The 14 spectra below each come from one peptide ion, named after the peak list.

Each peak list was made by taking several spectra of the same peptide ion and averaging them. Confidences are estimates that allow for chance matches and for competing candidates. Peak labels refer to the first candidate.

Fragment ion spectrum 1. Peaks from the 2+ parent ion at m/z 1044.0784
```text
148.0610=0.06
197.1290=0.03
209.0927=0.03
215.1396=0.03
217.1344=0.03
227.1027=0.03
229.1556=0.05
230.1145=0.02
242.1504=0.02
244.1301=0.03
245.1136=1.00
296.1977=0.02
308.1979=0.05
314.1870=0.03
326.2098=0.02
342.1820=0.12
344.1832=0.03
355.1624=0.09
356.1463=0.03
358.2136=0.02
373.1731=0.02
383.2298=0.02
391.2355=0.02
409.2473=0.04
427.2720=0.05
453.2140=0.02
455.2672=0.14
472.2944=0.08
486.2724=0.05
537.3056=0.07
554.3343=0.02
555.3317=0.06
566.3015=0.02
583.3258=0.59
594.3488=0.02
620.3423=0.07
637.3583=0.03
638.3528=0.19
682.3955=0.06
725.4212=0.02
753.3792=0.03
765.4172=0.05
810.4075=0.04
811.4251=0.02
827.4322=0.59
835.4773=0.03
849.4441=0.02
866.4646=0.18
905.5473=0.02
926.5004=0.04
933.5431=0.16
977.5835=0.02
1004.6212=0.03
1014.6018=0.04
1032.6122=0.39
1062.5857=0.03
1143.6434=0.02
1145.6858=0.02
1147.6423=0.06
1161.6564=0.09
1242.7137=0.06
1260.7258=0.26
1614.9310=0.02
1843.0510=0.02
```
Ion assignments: 827.4322: y7, 1843.0510: y17, 245.1136: b2, 373.1731: b3, 753.3792: b7, 1147.6423: b11, 1260.7258: b12, 810.4075: y7-NH3, 227.1027: b2-H2O, 355.1624: b3-H2O, 356.1463: b3-NH3, 1242.7137: b12-H2O, 197.1290: int(VP), 230.1145: int(TQ), 242.1504: int(QL)
Match: [+42.0106]-TTQVPPSALLPLNPEQLAR (confidence 85%)

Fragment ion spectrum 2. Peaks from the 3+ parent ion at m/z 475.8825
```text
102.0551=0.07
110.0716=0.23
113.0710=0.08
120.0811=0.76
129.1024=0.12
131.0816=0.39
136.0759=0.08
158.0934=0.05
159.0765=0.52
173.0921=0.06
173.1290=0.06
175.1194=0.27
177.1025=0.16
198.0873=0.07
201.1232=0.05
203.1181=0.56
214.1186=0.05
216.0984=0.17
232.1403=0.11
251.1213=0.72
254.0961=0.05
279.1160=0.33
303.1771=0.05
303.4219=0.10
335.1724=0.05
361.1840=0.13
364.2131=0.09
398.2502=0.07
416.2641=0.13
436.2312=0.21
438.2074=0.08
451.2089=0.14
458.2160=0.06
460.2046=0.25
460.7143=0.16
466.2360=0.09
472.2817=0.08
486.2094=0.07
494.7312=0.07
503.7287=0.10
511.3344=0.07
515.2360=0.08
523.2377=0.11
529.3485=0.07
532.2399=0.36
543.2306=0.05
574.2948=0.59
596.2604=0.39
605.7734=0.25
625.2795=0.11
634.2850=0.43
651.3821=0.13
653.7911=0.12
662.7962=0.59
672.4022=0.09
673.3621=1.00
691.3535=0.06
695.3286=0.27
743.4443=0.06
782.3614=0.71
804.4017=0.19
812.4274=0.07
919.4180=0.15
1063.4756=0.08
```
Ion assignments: 175.1194: y1, 436.2312: y4, 596.2604: y5, 695.3286: y6, 782.3614: y7, 919.4180: y8, 503.7287: y9++, 1063.4756: y10, 532.2399: y10++, 605.7734: y11++, 634.2850: y12++, 662.7962: y13++, 159.0765: b2, 216.0984: b3, 158.0934: y1-NH3, 451.2089: y8-H2O++, 523.2377: y10-H2O++, 625.2795: y12-H2O++, 653.7911: y13-H2O++, 198.0873: b3-H2O, 131.0816: a2, 110.0716: Imm-H, 120.0811: Imm-F
Match: TGGFGSHSVC[+57.0215]GGFR (confidence 99%)

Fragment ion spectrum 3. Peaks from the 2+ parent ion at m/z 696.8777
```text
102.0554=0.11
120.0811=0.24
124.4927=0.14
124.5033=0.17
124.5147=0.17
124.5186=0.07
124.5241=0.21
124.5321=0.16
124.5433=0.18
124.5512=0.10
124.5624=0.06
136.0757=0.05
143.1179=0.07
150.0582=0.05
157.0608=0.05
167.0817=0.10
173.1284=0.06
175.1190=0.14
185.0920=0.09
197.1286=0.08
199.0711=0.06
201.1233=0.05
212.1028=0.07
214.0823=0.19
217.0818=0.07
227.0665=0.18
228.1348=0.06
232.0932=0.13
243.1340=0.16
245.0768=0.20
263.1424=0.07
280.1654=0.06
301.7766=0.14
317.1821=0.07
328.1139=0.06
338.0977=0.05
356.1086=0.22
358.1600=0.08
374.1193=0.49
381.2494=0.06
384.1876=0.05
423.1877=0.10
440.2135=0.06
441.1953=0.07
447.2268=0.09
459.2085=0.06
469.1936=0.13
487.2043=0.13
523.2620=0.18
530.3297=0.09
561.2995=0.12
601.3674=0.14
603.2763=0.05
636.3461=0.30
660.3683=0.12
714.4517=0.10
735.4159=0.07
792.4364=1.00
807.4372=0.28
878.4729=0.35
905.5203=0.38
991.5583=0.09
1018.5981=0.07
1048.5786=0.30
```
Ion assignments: 175.1190: y1, 561.2995: y5, 660.3683: y6, 807.4372: y7, 878.4729: y8, 991.5583: y9, 1048.5786: y10, 232.0932: b3, 157.0608: b2-H2O, 214.0823: b3-H2O, 384.1876: b5-H2O, 228.1348: int(GLG), 102.0554: Imm-E, 120.0811: Imm-F
Match: SSGLGLAFVSEVAR (confidence 99%)

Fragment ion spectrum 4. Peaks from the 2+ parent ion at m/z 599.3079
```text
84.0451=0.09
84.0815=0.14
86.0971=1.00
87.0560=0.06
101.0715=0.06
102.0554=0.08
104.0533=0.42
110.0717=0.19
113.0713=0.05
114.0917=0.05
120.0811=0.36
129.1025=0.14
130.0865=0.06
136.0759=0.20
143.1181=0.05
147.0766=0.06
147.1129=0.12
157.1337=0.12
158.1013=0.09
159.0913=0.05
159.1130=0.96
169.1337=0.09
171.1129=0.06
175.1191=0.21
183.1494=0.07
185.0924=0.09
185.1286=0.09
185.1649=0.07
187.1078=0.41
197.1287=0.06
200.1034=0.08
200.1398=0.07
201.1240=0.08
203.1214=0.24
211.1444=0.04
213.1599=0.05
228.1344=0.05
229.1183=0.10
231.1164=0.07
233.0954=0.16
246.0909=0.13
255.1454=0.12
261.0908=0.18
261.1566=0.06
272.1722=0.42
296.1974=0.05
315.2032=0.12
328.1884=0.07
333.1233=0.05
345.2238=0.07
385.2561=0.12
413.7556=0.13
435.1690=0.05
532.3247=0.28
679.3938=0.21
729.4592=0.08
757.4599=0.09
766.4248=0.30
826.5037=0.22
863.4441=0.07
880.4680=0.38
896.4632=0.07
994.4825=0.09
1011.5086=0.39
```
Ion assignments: 175.1191: y1, 272.1722: y2, 385.2561: y3, 532.3247: y4, 679.3938: y5, 766.4248: y6, 880.4680: y7, 1011.5086: y8, 187.1078: b2, 255.1454: y2-NH3, 863.4441: y7-NH3, 994.4825: y8-NH3, 159.1130: a2, 183.1494: int(IP-CO), 203.1214: int(VM-CO), 211.1444: int(IP), 231.1164: int(VM), 246.0909: int(MN), 261.1566: int(FI), 333.1233: int(MNS), 86.0971: Imm-L/I, 87.0560: Imm-N, 104.0533: Imm-M, 120.0811: Imm-F
Match: SVMNSFFIPR (confidence 99%)

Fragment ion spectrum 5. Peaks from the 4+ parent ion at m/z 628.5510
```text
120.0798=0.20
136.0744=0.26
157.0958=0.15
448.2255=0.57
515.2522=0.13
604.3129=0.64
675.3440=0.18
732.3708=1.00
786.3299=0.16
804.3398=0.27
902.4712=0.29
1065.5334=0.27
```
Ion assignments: 448.2255: y3, 604.3129: y5, 675.3440: y6, 732.3708: y7, 902.4712: y9, 1065.5334: y10, 804.3398: b7, 786.3299: b7-H2O, 157.0958: int(GV), 136.0744: Imm-Y
Match: TMEEALELANDTQYGLGAGVWSR (confidence 90%)

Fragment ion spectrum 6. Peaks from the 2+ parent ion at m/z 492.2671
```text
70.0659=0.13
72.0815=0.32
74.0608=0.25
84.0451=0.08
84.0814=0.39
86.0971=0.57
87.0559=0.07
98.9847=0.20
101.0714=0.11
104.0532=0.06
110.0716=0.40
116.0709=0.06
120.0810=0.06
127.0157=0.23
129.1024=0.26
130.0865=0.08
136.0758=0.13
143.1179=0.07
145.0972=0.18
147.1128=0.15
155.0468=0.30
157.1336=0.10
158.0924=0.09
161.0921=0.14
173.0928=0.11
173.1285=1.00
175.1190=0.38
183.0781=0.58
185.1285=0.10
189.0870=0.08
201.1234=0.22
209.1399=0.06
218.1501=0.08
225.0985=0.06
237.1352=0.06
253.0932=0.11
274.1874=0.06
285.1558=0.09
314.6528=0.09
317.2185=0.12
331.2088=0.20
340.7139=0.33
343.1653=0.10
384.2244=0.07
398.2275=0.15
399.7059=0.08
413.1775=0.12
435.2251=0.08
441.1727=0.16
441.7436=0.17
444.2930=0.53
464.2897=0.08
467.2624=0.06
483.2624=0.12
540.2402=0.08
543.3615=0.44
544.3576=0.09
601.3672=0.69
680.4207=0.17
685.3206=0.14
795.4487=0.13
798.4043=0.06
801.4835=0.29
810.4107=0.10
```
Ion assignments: 175.1190: y1, 274.1874: y2, 331.2088: y3, 444.2930: y4, 543.3615: y5, 680.4207: y6, 340.7139: y6++, 795.4487: y7, 398.2275: y7++, 441.7436: y8++, 189.0870: b2, 441.1727: b4, 540.2402: b5, 158.0924: y1-NH3, 74.0608: a1, 161.0921: a2, 413.1775: a4, 483.2624: precursor-H2O++, 72.0815: Imm-V, 86.0971: Imm-L/I, 110.0716: Imm-H, 544.3576: y5 isotope
Match: TSDHVLGVR (confidence 99%)

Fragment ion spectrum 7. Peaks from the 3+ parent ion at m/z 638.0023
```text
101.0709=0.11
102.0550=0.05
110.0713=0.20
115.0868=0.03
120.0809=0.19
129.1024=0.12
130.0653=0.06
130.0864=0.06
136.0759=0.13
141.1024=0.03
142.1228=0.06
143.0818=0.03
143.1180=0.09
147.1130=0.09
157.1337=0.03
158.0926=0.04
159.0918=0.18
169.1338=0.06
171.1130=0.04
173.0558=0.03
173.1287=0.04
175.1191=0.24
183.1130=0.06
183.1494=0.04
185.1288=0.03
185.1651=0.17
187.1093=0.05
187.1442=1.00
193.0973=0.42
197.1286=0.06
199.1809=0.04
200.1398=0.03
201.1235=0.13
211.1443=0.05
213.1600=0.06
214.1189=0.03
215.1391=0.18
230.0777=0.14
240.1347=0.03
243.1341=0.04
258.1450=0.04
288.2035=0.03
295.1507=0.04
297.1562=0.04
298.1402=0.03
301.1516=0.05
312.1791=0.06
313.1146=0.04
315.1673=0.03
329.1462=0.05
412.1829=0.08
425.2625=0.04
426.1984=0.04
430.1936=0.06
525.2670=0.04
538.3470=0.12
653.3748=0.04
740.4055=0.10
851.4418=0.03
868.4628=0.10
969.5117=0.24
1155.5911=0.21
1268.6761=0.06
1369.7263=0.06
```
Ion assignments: 175.1191: y1, 312.1791: y2, 425.2625: y3, 538.3470: y4, 653.3748: y5, 740.4055: y6, 868.4628: y7, 969.5117: y8, 1155.5911: y9, 1268.6761: y10, 1369.7263: y11, 215.1391: b2, 158.0926: y1-NH3, 295.1507: y2-NH3, 851.4418: y7-NH3, 197.1286: b2-H2O, 426.1984: b5-H2O, 525.2670: b6-H2O, 187.1442: a2, 173.0558: int(DG), 173.1287: int(VT-CO), 183.1130: int(VT-H2O), 201.1235: int(VT), 214.1189: int(GGV), 230.0777: int(DGG), 240.1347: int(GVT-H2O), 258.1450: int(GVT), 315.1673: int(GGVT), 329.1462: int(DGGV), 101.0709: Imm-Q, 110.0713: Imm-H, 159.0918: Imm-W
Match: TIDGGVTLWTQSDLLHR (confidence 99%)

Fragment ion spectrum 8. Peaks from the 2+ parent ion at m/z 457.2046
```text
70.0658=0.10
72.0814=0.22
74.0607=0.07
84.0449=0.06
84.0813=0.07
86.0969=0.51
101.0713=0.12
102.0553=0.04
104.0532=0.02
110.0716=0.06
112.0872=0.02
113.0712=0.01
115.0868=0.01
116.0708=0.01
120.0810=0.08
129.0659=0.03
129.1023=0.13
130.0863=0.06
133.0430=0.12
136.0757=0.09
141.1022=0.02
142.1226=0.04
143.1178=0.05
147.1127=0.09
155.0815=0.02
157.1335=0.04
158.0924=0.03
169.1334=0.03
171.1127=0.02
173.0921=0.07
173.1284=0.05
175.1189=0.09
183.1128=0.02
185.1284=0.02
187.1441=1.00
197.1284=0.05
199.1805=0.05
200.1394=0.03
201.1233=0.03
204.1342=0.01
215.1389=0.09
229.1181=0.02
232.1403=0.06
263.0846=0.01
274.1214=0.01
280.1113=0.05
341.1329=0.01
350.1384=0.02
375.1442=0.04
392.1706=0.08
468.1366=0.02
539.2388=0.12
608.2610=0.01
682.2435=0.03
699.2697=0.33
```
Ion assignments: 175.1189: y1, 232.1403: y2, 392.1706: y3, 539.2388: y4, 699.2697: y5, 350.1384: y5++, 215.1389: b2, 158.0924: y1-NH3, 375.1442: y3-NH3, 197.1284: b2-H2O, 74.0607: a1, 187.1441: a2, 274.1214: int(IC[+57.0215]), 468.1366: int(C[+57.0215]FC[+57.0215]), 86.0969: Imm-L/I, 112.0872: Imm-R-NH3, 120.0810: Imm-F, 133.0430: Imm-C(cam)
Match: TIC[+57.0215]FC[+57.0215]GR (confidence 99%)

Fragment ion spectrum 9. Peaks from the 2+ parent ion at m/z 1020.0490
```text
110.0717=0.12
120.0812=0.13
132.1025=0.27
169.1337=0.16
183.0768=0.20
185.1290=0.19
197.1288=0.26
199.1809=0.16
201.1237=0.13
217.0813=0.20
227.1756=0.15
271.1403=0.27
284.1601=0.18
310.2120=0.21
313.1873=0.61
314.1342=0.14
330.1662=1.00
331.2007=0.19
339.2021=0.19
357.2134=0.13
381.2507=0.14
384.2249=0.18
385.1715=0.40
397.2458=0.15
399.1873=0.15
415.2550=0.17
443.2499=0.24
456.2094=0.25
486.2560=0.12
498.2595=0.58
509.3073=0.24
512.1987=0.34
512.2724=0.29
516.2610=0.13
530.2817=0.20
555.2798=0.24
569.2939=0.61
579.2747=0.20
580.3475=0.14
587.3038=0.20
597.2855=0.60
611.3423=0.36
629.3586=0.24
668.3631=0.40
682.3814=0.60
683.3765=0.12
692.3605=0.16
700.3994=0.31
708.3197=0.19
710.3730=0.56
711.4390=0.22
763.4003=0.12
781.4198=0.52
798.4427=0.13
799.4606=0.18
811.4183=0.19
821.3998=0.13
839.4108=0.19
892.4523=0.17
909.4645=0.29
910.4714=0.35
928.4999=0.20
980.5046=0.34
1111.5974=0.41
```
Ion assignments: 132.1025: y1, 331.2007: y3, 711.4390: y7, 1111.5974: y11, 217.0813: b2, 330.1662: b3, 443.2499: b4, 530.2817: b5, 629.3586: b6, 700.3994: b7, 799.4606: b8, 928.4999: b9, 185.1290: y2-H2O, 313.1873: y3-H2O, 384.2249: y4-H2O, 512.2724: b5-H2O, 611.3423: b6-H2O, 682.3814: b7-H2O, 910.4714: b9-H2O, 415.2550: a4, 271.1403: int(AQA), 284.1601: int(SPV), 310.2120: int(PVI), 314.1342: int(PTD), 357.2134: int(SVAV), 381.2507: int(PVIA), 397.2458: int(SPVI), 399.1873: int(DSPV), 509.3073: int(PVIAQ), 580.3475: int(PVIAQA), 597.2855: int(PTDSPV), 683.3765: b7-H2O isotope
Match: TDLISVAVEPTDSPVIAQAL (confidence 99%)

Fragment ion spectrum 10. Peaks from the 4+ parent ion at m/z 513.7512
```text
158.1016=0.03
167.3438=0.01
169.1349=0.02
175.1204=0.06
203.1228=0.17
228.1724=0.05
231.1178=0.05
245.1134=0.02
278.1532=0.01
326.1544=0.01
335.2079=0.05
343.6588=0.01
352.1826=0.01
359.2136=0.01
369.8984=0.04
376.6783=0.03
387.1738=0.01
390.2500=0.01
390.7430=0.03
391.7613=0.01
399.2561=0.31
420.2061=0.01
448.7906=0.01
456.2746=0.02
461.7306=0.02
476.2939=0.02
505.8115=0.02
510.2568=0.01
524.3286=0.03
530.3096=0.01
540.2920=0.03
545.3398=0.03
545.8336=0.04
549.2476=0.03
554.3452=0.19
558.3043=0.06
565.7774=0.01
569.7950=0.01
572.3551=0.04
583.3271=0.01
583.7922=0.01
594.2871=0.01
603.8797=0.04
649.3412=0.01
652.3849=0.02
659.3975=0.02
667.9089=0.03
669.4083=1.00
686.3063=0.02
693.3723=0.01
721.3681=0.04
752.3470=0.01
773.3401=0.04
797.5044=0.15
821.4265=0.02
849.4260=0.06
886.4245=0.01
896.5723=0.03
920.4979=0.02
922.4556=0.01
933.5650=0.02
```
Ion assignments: 175.1204: y1, 420.2061: y3, 549.2476: y4, 686.3063: y5, 343.6588: y5++, 773.3401: y6, 387.1738: y6++, 886.4245: y7, 565.7774: y9++, 594.2871: y10++, 752.3470: b6, 376.6783: b6++, 922.4556: b8, 461.7306: b8++, 510.2568: b9++, 583.7922: b10++
Match: THRNQDLGPFISHEMNR (confidence 90%)

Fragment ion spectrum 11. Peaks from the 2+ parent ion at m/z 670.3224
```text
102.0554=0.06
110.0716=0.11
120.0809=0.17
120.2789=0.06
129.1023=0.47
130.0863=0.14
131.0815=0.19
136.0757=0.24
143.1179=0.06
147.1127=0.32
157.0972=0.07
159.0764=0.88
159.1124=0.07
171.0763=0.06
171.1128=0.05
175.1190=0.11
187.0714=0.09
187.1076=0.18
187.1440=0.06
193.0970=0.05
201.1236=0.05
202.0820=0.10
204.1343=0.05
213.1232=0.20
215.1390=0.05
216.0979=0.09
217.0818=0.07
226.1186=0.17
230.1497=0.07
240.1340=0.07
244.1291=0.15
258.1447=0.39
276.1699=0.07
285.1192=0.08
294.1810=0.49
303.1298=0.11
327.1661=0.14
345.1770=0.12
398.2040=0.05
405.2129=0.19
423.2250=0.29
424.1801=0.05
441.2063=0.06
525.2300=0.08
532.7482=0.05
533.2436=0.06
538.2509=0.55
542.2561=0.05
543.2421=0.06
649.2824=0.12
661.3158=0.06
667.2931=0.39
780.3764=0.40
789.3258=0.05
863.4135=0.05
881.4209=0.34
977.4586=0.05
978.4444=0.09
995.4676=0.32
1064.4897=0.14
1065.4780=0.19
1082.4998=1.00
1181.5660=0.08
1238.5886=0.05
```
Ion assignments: 147.1127: y1, 294.1810: y2, 423.2250: y3, 538.2509: y4, 667.2931: y5, 780.3764: y6, 881.4209: y7, 995.4676: y8, 1082.4998: y9, 1181.5660: y10, 1238.5886: y11, 159.0764: b2, 258.1447: b3, 345.1770: b4, 129.1023: y1-H2O, 130.0863: y1-NH3, 276.1699: y2-H2O, 405.2129: y3-H2O, 649.2824: y5-H2O, 863.4135: y7-H2O, 977.4586: y8-H2O, 978.4444: y8-NH3, 1064.4897: y9-H2O, 1065.4780: y9-NH3, 532.7482: y9-H2O++, 533.2436: y9-NH3++, 240.1340: b3-H2O, 327.1661: b4-H2O, 542.2561: b6-H2O, 543.2421: b6-NH3, 131.0815: a2, 230.1497: a3, 661.3158: precursor-H2O++, 157.0972: int(GV), 159.1124: int(VS-CO), 187.1076: int(VS), 187.1440: int(TL-CO), 202.0820: int(SN), 215.1390: int(TL), 216.0979: int(NT), 226.1186: int(GVS-H2O), 244.1291: int(GVS), 285.1192: int(SNT-H2O), 303.1298: int(SNT), 102.0554: Imm-E, 120.0809: Imm-F
Match: TGVSNTLEN[+0.9840]EFK (confidence 99%)

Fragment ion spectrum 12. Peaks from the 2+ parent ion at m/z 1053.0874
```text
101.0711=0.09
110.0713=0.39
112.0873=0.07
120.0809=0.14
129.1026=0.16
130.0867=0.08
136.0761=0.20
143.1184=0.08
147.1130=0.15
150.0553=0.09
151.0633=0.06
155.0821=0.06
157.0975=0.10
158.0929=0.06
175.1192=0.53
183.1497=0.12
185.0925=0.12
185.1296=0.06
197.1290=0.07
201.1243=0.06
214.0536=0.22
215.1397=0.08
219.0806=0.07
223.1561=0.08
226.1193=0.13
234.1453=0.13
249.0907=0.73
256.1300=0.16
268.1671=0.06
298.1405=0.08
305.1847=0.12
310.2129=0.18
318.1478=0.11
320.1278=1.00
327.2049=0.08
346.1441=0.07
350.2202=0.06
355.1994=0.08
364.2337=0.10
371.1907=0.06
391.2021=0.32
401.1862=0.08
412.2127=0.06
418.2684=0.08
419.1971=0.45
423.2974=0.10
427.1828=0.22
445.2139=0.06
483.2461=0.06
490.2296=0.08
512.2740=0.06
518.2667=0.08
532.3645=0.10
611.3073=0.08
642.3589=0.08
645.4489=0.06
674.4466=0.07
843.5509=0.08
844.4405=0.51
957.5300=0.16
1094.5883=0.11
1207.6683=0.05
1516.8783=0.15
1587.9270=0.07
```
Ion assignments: 147.1130: y1, 234.1453: y2, 305.1847: y3, 418.2684: y4, 844.4405: y8, 957.5300: y9, 1094.5883: y10, 1207.6683: y11, 1516.8783: y14, 1587.9270: y15, 249.0907: b2, 320.1278: b3, 419.1971: b4, 518.2667: b5, 129.1026: y1-H2O, 130.0867: y1-NH3, 185.0925: b2-CH4SO, 256.1300: b3-CH4SO, 355.1994: b4-CH4SO, 401.1862: b4-H2O, 391.2021: a4, 185.1296: int(IA), 219.0806: int(M[+15.9949]A), 268.1671: int(VAP), 298.1405: int(PAE), 310.2129: int(PLV), 318.1478: int(M[+15.9949]AV), 350.2202: int(VLH), 364.2337: int(LHL), 423.2974: int(PLVL), 427.1828: int(PAEE), 611.3073: int(PAEEIA), 110.0713: Imm-H
Match: TM[+15.9949]AVVAPLVLHLPAEEIASK (confidence 99%)

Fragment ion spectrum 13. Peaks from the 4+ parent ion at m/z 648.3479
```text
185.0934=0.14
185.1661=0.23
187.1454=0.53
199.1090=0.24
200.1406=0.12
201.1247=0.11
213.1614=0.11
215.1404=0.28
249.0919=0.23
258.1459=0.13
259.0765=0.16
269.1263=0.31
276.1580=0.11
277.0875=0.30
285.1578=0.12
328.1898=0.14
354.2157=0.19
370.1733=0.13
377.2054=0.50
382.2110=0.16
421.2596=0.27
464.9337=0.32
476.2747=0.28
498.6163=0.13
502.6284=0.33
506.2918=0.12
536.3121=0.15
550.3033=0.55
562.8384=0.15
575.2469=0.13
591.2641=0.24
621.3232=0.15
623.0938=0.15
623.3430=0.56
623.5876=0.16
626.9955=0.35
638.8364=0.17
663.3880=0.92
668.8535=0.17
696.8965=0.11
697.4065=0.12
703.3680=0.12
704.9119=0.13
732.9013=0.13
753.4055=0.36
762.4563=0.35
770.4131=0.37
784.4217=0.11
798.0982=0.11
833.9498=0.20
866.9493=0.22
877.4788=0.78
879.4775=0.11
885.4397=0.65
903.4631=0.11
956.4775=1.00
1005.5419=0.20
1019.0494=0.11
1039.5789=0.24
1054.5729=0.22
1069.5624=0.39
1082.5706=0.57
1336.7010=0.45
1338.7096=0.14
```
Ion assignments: 276.1580: y2, 377.2054: y3, 476.2747: y4, 623.3430: y5, 770.4131: y6, 885.4397: y7, 956.4775: y8, 1069.5624: y9, 1019.0494: y18++, 1054.5729: y19++, 798.0982: y22+++, 623.0938: y23++++, 199.1090: b2, 370.1733: b4, 258.1459: y2-H2O, 269.1263: int(PGN), 285.1578: int(GNI), 382.2110: int(PGNI)
Match: TPGNIAAIRPMKDGVIADFFVTEK (confidence 99%)

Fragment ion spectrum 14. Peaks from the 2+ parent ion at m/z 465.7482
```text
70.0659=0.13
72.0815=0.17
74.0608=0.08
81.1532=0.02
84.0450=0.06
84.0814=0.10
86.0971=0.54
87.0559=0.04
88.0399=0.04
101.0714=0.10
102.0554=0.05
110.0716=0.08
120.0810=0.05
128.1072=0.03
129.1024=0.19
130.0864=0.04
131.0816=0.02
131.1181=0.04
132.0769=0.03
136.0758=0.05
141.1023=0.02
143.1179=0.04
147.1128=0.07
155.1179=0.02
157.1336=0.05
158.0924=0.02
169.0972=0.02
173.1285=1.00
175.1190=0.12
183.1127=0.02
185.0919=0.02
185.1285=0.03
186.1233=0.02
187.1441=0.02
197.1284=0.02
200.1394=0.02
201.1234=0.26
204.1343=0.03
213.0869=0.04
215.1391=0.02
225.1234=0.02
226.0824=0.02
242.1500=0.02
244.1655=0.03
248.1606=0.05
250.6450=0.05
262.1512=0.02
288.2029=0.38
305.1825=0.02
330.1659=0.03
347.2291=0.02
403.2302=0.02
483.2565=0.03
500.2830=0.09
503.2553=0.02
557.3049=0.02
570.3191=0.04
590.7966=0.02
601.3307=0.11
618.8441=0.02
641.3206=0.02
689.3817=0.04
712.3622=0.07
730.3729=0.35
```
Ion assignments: 175.1190: y1, 288.2029: y2, 403.2302: y3, 500.2830: y4, 250.6450: y4++, 601.3307: y5, 730.3729: y6, 201.1234: b2, 330.1659: b3, 158.0924: y1-NH3, 483.2565: y4-NH3, 712.3622: y6-H2O, 183.1127: b2-H2O, 74.0608: a1, 173.1285: a2, 185.0919: int(PD-CO), 213.0869: int(PD), 70.0659: Imm-P, 72.0815: Imm-V, 84.0450: Imm-E-H2O, 86.0971: Imm-L/I, 88.0399: Imm-D, 102.0554: Imm-E
Match: TVETPDLR (confidence 99%)

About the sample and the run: The sample was sourced from Escherichia coli. For these spectra the fragmentation method was HCD.